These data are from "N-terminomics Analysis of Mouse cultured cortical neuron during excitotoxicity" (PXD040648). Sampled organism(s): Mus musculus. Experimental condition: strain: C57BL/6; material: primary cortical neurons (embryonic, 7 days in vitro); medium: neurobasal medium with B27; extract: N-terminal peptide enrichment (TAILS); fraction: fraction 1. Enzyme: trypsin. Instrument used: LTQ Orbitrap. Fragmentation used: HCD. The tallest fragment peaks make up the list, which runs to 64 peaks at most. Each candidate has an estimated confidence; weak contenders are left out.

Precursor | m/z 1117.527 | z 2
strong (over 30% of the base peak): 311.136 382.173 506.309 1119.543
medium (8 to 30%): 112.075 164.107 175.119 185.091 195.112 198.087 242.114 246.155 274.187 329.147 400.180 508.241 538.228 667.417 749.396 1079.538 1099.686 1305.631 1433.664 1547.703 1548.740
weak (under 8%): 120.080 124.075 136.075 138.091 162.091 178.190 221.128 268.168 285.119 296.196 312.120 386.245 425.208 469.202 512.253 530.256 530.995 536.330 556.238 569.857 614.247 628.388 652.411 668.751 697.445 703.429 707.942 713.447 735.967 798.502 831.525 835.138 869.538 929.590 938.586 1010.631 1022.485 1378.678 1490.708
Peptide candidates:
- [+42.0106]-AAGSASSLGGGAWPGSEAGDFLAR: 99%
Mods: acetylation on the N-terminus; Intensity explained: 59%; Backbone bonds with an ion: 14 of 23; Order not shown by the fragments: A1-A2, S6-L8, G11-A12, G15-E17, A18-D20, F21-L22
Explained peaks: 120.080 [imm. F], 175.119 [y1+], 185.091 [b2+], 242.114 [b3+], 246.155 [y2+], 311.136 [b4-H2O+], 329.147 [b4+], 382.173 [b5-H2O+], 400.180 [b5+], 469.202 [b6-H2O+], 506.309 [y4+], 556.238 [b7-H2O+], 749.396 [y7+], 1022.485 [y10+], 1119.543 [y11+], 1305.631 [y12+], 1433.664 [y14+], 1490.708 [y15+], 1547.703 [y16+]